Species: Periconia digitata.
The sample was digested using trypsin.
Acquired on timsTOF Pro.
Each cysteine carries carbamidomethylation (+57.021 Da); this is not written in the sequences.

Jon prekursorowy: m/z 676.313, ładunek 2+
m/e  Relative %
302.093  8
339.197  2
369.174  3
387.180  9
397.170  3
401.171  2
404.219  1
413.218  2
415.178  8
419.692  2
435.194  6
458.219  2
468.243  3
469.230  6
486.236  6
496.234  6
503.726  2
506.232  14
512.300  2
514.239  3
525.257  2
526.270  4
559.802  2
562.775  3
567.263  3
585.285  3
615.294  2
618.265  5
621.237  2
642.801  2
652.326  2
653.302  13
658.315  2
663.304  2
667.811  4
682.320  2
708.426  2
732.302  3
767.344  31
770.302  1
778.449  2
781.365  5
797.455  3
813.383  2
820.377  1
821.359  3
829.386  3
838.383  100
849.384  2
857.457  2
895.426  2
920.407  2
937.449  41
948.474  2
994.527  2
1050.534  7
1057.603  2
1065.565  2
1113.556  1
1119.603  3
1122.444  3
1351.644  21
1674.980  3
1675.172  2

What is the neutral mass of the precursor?
1350.611 Da, obtained as 2 × (m/z − 1.00728).

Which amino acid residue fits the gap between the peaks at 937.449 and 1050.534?
The gap equals 113.085 and corresponds to leucine or isoleucine (L/I), which has a residue mass of 113.084.

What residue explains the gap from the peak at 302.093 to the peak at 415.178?
Gap of 113.085 observed, consistent with residue mass 113.084 for leucine or isoleucine (L/I).

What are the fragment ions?
302.093 b3; 397.170 b4-18; 415.178 b4; 419.692 y8^2; 435.194 y4; 469.230 y9^2; 496.234 b5-18; 506.232 y5; 514.239 b5; 567.263 b6-18; 585.285 b6; 653.302 y6; 667.811 precursor-17^2; 767.344 y7; 821.359 y8-17; 838.383 y8; 920.407 y9-17; 937.449 y9; 1050.534 y10

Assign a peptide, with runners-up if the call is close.
EGDLVANFAGCAK
Probability: 0.99
Lower-ranked matches: nothing close